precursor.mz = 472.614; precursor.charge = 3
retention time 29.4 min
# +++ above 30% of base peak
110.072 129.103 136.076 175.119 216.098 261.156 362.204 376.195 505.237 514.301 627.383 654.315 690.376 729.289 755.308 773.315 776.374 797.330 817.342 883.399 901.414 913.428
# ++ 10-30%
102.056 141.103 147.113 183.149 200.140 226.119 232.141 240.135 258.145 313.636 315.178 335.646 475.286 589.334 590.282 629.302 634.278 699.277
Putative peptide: KQTGVLVTNITNK (prob. 0.99)
Mods: none; Elemental formula: C61H110N18O20; Monoisotopic mass: 1414.8144 Da; Explained intensity: 34%; Bond coverage: 8 of 12; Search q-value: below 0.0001; Measured neutral mass: 1414.820 Da; Stretches of unproven order: K1-V5
What each peak is: 147.113: y1, 261.156: y2, 362.204: y3, 475.286: y4, 589.334: y5, 690.376: y6, 514.301: b5, 627.383: b6, 129.103: y1-H2O, 240.135: b2-NH3, 258.145: int TGV

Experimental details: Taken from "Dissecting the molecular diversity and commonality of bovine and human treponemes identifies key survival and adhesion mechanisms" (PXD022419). Recorded for this sample: material: cell pellet. Digestion was done with trypsin. Acquisition instrument: Q Exactive.